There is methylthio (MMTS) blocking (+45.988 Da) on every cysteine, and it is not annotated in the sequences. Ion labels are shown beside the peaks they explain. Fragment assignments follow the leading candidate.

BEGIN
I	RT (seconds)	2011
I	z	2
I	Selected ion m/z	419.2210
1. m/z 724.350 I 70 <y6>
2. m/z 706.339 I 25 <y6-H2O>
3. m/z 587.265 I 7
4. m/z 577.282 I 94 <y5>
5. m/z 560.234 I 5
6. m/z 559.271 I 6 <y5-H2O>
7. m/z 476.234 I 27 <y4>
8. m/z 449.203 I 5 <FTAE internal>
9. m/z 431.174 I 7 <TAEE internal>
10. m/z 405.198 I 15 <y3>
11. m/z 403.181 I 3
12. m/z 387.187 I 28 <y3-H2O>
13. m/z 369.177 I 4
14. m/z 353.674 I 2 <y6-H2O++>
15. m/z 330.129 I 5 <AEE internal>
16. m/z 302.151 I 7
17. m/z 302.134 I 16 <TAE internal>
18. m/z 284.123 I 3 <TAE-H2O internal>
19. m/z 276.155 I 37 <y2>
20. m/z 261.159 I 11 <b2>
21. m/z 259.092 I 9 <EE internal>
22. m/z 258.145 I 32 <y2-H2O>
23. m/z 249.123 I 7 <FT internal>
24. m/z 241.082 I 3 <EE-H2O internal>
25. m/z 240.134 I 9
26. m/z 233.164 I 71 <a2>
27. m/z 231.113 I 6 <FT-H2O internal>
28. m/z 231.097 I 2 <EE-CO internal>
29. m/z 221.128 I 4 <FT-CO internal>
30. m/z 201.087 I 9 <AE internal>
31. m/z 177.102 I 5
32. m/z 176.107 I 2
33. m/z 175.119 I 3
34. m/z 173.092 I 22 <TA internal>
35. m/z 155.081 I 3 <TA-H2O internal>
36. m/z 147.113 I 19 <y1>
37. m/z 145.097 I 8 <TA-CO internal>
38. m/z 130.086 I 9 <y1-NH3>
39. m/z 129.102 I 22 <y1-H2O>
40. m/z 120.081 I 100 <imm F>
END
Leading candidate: IFTAEEK
Estimated confidence: 99%
Chemical formula: C38H60N8O13
Theoretical neutral mass: 836.4280 Da
Share of listed intensity explained: 94%
Backbone bonds with an ion: 6 of 6
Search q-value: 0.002
Peptide ends: one end was not made by the enzyme
Order taken from the database: none

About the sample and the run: Sample: Marchantia polymorpha. Protease used: trypsin. Peptides were fragmented with HCD and the spectra were recorded on Orbitrap Exploris 480.